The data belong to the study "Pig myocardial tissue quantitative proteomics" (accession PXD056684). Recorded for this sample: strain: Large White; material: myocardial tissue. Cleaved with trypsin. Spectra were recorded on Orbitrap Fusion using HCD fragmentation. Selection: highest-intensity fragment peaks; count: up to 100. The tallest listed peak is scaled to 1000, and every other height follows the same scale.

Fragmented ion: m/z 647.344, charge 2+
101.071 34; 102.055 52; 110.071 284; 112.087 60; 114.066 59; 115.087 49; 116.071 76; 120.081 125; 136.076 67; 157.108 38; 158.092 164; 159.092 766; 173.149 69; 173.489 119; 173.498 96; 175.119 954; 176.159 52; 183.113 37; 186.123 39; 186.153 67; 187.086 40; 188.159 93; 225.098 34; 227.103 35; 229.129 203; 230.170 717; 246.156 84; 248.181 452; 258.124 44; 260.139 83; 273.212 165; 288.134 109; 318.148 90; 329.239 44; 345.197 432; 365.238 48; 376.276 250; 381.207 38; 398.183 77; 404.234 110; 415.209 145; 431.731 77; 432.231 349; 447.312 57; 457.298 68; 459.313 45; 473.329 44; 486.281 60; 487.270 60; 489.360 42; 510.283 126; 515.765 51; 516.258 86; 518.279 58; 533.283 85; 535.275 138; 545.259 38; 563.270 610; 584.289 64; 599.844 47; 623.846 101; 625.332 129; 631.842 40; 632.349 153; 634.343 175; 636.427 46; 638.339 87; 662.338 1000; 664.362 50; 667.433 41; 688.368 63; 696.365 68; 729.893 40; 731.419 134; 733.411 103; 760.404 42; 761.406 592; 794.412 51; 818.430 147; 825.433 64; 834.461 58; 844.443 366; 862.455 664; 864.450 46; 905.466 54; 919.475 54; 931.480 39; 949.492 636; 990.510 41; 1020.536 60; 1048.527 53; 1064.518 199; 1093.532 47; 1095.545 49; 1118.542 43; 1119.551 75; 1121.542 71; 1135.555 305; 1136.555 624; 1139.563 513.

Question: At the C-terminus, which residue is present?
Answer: R (arginine).

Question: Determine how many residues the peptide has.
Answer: 9 residues.

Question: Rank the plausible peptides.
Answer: [TMT6plex]-DSMVVTWAR
P(correct): 99%
Alternatives: none found

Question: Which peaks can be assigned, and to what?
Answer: 662.338 (b4), 175.119 (y1), 159.092 (immonium W), 230.170 (whole tag), 862.455 (b6), 949.492 (y8), 563.270 (b3), 761.406 (b5), 345.197 (b1), 844.443 (b6-18), 432.231 (b2), 229.129 (y2-17), 634.343 (a4), 158.092 (y1-17), 632.349 (y5), 415.209 (y3-17), 535.275 (a3), 731.419 (y6), 404.234 (a2), 288.134 (int TW), 733.411 (a5), 318.148 (int SMV), 638.339 (prec-18^2+), 516.258 (y4-17), 533.283 (y4), 246.156 (y2), 260.139 (int TW-28), 431.731 (y7^2+), 112.087 (immonium R-17), 1020.536 (a7), 834.461 (a6), 1048.527 (b7), 258.124 (int WA), 931.480 (y8-18), 545.259 (b3-18), 157.108 (y1-18)

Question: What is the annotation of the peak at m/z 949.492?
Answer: m/z 949.492: y8, the last 8 residues (SMVVTWAR), charge 1+.

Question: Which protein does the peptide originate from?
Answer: Titin (A0A480SN35), residues 19691 to 19699 (shared; other genes: 19).

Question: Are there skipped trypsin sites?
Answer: Zero.